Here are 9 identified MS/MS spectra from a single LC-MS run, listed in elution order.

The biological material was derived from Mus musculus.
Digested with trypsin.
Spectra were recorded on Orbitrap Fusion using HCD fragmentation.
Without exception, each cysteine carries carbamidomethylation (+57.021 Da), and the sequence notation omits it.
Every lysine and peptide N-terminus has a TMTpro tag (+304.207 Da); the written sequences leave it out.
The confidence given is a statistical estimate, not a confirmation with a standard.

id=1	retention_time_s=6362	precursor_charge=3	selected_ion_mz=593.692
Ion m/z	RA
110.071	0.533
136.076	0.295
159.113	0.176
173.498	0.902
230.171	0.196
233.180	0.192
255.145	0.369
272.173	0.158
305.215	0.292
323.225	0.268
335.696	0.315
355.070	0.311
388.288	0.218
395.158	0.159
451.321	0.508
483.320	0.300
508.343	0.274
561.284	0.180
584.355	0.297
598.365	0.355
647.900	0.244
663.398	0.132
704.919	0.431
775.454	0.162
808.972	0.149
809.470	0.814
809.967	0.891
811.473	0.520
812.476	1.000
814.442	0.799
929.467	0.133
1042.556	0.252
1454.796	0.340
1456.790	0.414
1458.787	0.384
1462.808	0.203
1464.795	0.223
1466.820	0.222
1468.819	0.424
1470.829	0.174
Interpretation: KLDTEVNVPR (high)
Mods: only the fixed ones; Bonds covered: 7 of 9; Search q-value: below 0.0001; From protein: Proliferation marker protein Ki-67 (Mki67, E9PVX6)
Peak labels: y(2) at 272.173, y(5) at 584.355, y(7) at 814.442, y(8) at 929.467, y(9) at 1042.556, b(3)^2+ at 483.320, b(5)^2+ at 598.365, b(6)^2+ at 647.900, b(7)^2+ at 704.919, y(2)-NH3 at 255.145, cleaved tag at 305.215

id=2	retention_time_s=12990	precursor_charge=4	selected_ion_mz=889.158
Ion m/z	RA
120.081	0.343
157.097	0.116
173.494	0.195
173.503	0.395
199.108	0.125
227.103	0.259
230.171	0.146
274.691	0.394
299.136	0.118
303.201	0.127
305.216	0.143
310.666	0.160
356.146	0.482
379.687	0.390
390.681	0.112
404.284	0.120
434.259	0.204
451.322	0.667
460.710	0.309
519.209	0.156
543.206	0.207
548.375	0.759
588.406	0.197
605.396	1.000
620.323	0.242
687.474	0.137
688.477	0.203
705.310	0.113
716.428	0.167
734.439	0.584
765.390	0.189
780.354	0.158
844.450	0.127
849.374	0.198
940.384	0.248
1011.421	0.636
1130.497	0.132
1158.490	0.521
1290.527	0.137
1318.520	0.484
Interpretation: EGECCAFCPEEYVSPNSEDVGVEGPK (fairly high)
Mods: only the fixed ones; Bonds covered: 11 of 25; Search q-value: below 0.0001; From protein: Collagen alpha-1(I) chain (Col1a1, P11087)
Peak labels: y(1) at 451.322, y(2) at 548.375, y(2)^2+ at 274.691, y(3) at 605.396, y(3)^2+ at 303.201, y(4) at 734.439, b(1) at 434.259, b(3) at 620.323, b(4) at 780.354, b(5) at 940.384, b(6) at 1011.421, b(7) at 1158.490, b(8) at 1318.520, y(4)-H2O at 716.428, a(7) at 1130.497, a(8) at 1290.527, internal-VG at 157.097, internal-PE-CO at 199.108, internal-PE at 227.103, internal-SPN at 299.136, internal-PEE at 356.146, internal-PEEY at 519.209, internal-PNSED at 543.206, internal-PEEYVS at 705.310, imm(F) at 120.081, cleaved tag at 305.216

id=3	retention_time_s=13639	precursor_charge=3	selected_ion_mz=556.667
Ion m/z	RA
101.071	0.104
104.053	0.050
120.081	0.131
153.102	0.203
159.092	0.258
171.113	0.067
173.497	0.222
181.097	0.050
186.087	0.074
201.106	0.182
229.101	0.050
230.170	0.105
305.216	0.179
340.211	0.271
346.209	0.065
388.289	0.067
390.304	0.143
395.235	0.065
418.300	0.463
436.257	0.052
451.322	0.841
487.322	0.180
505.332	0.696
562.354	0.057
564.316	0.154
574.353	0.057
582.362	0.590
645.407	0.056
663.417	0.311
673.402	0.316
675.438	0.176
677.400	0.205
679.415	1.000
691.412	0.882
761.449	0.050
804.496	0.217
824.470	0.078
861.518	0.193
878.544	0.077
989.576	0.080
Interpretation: ISWLGQPMK (high)
Mods: only the fixed ones; Bonds covered: 8 of 8; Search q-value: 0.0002; From protein: DNA (cytosine-5)-methyltransferase 1 (Dnmt1, P13864)
Peak labels: y(1) at 451.322, y(2) at 582.362, y(3) at 679.415, y(3)^2+ at 340.211, b(1) at 418.300, b(2) at 505.332, b(3) at 691.412, b(4) at 804.496, b(5) at 861.518, b(6) at 989.576, b(2)-H2O at 487.322, b(3)-H2O at 673.402, a(1) at 390.304, a(3) at 663.417, internal-LG at 171.113, internal-GQ at 186.087, internal-PM-CO at 201.106, internal-PM at 229.101, imm(Q) at 101.071, imm(M) at 104.053, imm(W) at 159.092, cleaved tag at 305.216

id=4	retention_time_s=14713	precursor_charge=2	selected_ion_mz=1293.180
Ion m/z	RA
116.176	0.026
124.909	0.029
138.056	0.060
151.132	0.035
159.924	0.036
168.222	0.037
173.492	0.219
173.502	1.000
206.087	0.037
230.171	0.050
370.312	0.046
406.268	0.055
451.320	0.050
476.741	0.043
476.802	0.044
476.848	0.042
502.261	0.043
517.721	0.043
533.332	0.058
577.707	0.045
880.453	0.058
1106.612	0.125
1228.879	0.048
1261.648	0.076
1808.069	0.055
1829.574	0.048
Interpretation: TVMDEGPQVFAPLSDENK (fairly high)
Mods: only the fixed ones; Bonds covered: 5 of 17; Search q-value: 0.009; From protein: Centromere/kinetochore protein zw10 homolog (Zw10, O54692)
Peak labels: y(1) at 451.320, y(7) at 1106.612, b(1) at 406.268, b(5) at 880.453, b(9) at 1261.648

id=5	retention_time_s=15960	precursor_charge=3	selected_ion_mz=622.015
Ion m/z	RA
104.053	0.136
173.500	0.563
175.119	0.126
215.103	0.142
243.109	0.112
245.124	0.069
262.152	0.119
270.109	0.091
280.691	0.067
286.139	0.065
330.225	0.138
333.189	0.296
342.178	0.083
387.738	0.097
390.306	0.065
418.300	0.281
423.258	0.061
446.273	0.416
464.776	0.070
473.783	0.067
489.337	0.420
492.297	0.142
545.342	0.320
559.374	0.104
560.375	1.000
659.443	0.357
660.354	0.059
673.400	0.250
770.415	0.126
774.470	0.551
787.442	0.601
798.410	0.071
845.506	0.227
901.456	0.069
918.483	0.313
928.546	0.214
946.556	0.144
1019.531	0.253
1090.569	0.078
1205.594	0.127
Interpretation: LAAVDATMNQVLASR (high)
Mods: only the fixed ones; Bonds covered: 14 of 14; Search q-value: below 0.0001; From protein: Protein disulfide-isomerase A6 (Pdia6, Q3TML0)
Peak labels: y(1) at 175.119, y(2) at 262.152, y(3) at 333.189, y(4) at 446.273, y(5) at 545.342, y(6) at 673.400, y(7) at 787.442, y(8) at 918.483, y(9) at 1019.531, y(10) at 1090.569, y(11) at 1205.594, b(1) at 418.300, b(2) at 489.337, b(3) at 560.375, b(4) at 659.443, b(5) at 774.470, b(6) at 845.506, b(7) at 946.556, y(2)-NH3 at 245.124, y(7)-NH3 at 770.415, y(8)-NH3 at 901.456, b(7)-H2O at 928.546, a(1) at 390.306, internal-VD at 215.103, internal-NQ at 243.109, internal-AVD at 286.139, internal-NQV at 342.178, imm(M) at 104.053

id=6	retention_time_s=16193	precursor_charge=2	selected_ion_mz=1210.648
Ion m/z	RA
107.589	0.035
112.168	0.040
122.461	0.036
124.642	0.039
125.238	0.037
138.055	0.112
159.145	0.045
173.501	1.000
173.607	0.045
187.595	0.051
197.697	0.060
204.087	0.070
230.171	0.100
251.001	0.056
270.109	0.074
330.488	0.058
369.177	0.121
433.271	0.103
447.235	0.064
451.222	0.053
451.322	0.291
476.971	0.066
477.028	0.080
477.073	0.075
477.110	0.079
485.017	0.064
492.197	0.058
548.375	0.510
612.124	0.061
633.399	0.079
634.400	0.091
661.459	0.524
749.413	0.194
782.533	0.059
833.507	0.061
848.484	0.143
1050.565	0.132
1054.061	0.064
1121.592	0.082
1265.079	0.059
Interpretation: QSTQVMAASMSAFDPLK (fairly high)
Mods: only the fixed ones; Bonds covered: 7 of 16; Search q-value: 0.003; From protein: TFG protein (Tfg, Q9Z1A1)
Peak labels: y(1) at 451.322, y(3) at 661.459, b(1) at 433.271, b(4) at 749.413, b(5) at 848.484, b(7) at 1050.565, b(8) at 1121.592

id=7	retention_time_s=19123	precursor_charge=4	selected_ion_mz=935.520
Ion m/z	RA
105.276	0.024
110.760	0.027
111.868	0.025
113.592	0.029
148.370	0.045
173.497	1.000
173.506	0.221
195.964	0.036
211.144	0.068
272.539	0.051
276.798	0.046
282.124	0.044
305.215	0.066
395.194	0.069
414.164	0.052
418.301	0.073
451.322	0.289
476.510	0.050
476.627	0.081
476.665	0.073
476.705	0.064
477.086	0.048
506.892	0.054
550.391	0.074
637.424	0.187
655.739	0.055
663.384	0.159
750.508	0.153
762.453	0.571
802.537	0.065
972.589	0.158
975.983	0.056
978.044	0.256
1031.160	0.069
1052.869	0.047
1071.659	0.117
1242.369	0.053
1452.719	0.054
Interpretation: MNIVPIVNTNDAVVPPAEPNSDLQGVISVK (fairly high)
Mods: only the fixed ones; Bonds covered: 9 of 29; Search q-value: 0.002; From protein: Isoform Short of Delta-1-pyrroline-5-carboxylate synthase (Aldh18a1, Q9Z110-2)
Peak labels: y(1) at 451.322, y(2) at 550.391, y(3) at 637.424, y(4) at 750.508, y(16)^2+ at 978.044, b(3) at 663.384, b(4) at 762.453, b(6) at 972.589, b(7) at 1071.659, internal-PI at 211.144, internal-PPAE at 395.194, internal-PNSD at 414.164, cleaved tag at 305.215

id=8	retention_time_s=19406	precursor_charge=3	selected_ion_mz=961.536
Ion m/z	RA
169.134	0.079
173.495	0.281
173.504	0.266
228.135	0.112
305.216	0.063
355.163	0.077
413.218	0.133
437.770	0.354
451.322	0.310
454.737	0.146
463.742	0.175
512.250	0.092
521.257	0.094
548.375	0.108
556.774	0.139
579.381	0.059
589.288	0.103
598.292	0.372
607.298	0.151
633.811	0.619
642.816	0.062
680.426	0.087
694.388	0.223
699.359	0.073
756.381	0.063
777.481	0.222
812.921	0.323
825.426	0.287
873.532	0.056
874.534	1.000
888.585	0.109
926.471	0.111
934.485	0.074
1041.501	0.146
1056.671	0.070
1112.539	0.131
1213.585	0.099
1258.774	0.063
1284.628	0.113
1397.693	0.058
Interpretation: GFGGAMTDATALNILALSPPTQK (high)
Mods: only the fixed ones; Bonds covered: 14 of 22; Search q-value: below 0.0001; From protein: Lysosomal acid glucosylceramidase (Gba1, P17439)
Peak labels: y(1) at 451.322, y(2) at 579.381, y(3) at 680.426, y(4) at 777.481, y(5) at 874.534, y(5)^2+ at 437.770, y(9) at 1258.774, b(5) at 694.388, b(6) at 825.426, b(7) at 926.471, b(8) at 1041.501, b(9) at 1112.539, b(10) at 1213.585, b(11) at 1284.628, b(12) at 1397.693, internal-LN at 228.135, cleaved tag at 305.216

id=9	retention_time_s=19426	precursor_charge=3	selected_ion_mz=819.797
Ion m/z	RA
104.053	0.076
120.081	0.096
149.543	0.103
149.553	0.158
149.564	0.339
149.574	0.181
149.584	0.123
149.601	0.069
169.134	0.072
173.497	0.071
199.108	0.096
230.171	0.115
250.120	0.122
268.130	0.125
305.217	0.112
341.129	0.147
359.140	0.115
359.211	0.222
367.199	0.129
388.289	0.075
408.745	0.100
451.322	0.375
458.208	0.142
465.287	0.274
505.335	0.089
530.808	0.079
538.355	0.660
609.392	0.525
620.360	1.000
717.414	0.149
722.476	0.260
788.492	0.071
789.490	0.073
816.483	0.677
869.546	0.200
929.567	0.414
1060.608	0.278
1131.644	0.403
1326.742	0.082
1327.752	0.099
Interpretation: SIDPVLMAPTCVFLASK (high)
Mods: only the fixed ones; Bonds covered: 12 of 16; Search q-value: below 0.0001; From protein: Cyclin-C (Ccnc, Q62447)
Peak labels: y(1) at 451.322, y(2) at 538.355, y(3) at 609.392, y(4) at 722.476, y(5) at 869.546, y(9) at 1326.742, b(2) at 505.335, b(3) at 620.360, b(4) at 717.414, b(5) at 816.483, b(6) at 929.567, b(7) at 1060.608, b(8) at 1131.644, a(5) at 788.492, internal-PT at 199.108, internal-PTC-H2O at 341.129, internal-PTC at 359.140, internal-PTCV at 458.208, imm(M) at 104.053, imm(F) at 120.081, cleaved tag at 305.217, a(5) isotope at 789.490, y(9) isotope at 1327.752